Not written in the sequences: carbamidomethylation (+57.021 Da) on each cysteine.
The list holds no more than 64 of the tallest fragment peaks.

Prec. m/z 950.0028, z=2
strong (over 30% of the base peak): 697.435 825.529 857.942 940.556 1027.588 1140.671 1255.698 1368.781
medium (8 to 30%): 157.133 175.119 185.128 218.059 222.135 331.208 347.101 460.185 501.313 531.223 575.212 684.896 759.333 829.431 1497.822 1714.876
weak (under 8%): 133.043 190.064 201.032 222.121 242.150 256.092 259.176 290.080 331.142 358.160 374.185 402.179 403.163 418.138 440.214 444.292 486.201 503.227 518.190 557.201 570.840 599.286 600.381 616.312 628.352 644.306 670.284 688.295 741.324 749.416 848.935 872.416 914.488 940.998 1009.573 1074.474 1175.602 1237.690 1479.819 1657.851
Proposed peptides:
* AIGCELDLSDKPVGLGVR	confident
Formula: C81H139N23O27S | Precursor error: -1.1 ppm | Matched intensity: 91% | Bonds covered: 16 of 17 | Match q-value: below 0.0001 | Taxon: Cajanus cajan | Precursor neutral mass: 1897.991 Da | Stretches of unproven order: G16-V17
Peaks accounted for:
mz,ion
697.435,y7
825.529,y8
1027.588,y10
1255.698,y12
1140.671,y11
857.942,y16(2+)
1368.781,y13
940.556,y9
1497.822,y14
501.313,y5
347.101,internal GCE
218.059,internal GC
1714.876,y16
759.333,b7
157.133,a2
175.119,y1
331.208,y3
460.185,internal IGCE
531.223,b5
185.128,b2
829.431,y15(2+)
684.896,y13(2+)
628.352,y12(2+)
290.080,internal CE
914.488,y17(2+)
242.150,b3
749.416,y14(2+)
1237.690,y12-H2O
403.163,internal CEL
518.190,internal CELD
133.043,immonium C(cam)
600.381,y6
1479.819,y14-H2O
872.416,b8
940.998,precursor-H2O(2+)
741.324,b7-H2O
402.179,b4
503.227,a5
374.185,a4
331.142,internal IGC
444.292,y4
1657.851,y15
570.840,y11(2+)
644.306,b6
848.935,y16-H2O(2+)
190.064,internal GC-CO
616.312,a6
1009.573,y10-H2O
1074.474,b10
358.160,internal ELD

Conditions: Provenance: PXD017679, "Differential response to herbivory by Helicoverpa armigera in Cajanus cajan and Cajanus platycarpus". The sample originates from Cajanus cajan. Experimental condition: material: leaf. The digesting enzyme was trypsin. Recorded on Q Exactive HF.